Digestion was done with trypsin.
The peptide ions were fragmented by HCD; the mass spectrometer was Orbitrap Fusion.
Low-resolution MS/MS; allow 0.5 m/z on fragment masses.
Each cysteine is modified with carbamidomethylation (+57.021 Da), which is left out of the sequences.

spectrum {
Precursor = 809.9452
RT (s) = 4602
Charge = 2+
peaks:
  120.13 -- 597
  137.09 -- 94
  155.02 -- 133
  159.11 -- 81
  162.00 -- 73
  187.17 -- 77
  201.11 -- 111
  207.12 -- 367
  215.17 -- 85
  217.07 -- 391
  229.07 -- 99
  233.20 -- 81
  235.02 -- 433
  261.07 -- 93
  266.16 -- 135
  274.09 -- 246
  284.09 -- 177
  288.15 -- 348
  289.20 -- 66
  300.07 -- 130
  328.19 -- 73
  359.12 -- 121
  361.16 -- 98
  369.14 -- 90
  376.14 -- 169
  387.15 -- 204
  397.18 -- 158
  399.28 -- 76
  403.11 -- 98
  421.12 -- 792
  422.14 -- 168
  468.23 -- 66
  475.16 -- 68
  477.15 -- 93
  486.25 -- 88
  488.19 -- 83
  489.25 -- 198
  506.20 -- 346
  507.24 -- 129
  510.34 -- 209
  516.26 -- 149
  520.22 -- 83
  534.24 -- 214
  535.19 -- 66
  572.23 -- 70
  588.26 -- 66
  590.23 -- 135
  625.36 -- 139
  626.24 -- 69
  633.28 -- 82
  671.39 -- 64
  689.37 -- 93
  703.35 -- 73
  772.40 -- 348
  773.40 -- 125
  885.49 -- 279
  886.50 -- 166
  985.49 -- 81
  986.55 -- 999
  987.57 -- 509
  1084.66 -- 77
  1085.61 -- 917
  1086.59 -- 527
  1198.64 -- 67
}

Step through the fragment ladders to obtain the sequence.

The neutral mass calculated from the precursor m/z 809.9452 and charge 2+ is 1617.876 Da.

Beginning at water plus a proton (19.018), read the y ions from the C-terminus:
y 155.02: +136.00 = an unread stretch
y 284.09: +129.07 = E
y 397.18: +113.09 = L/I
y 510.34: +113.16 = L/I
y 625.36: +115.02 = D
y 772.40: +147.04 = F
y 885.49: +113.09 = L/I
y 986.55: +101.06 = T
y 1085.61: +99.06 = V
y 1198.64: +113.03 = L/I
The whole peptide (MH+) lies 420.24 above the last y ion, matching an unread stretch

Reading the b ions from the N-terminus, with a proton (1.007) as the start:
b2 235.02: +234.01 = a gap, perhaps A + Y, or F + S, or H + P, or M(+15.99) + S
b 421.12: +186.10 = a gap, perhaps W, or A + D, or E + G, or S + V
b 534.24: +113.12 = L/I
b 633.28: +99.04 = V

Combined: (234.01 Da)(186.10 Da)LVTLFDLLE(136.00 Da). These steps give only the mass of each gap. Read L as L or I.

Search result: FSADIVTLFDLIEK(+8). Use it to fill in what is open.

234.01 = FS (calculated 234.100)
186.10 = AD (calculated 186.064)
136.00 = K(+8) (calculated 136.109)
Total: 1617.875 Da calculated, 1617.876 Da from the precursor.

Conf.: confident, 99%
Peak annotations:
| m/z | ion |
|---|---|
| 137.09 | y1-18 |
| 155.02 | y1 |
| 207.12 | a2 |
| 217.07 | b2-18 |
| 235.02 | b2 |
| 266.16 | y2-18 |
| 284.09 | y2 |
| 288.15 | b3-18 |
| 397.18 | y3 |
| 403.11 | b4-18 |
| 421.12 | b4 |
| 422.14 | b4+i |
| 506.20 | a5 |
| 510.34 | y4 |
| 516.26 | b5-18 |
| 534.24 | b5 |
| 535.19 | b5+i |
| 625.36 | y5 |
| 626.24 | y5+i |
| 633.28 | b6 |
| 772.40 | y6 |
| 773.40 | y6+i |
| 885.49 | y7 |
| 886.50 | y7+i |
| 986.55 | y8 |
| 987.57 | y8+i |
| 1085.61 | y9 |
| 1086.59 | y9+i |
| 1198.64 | y10 |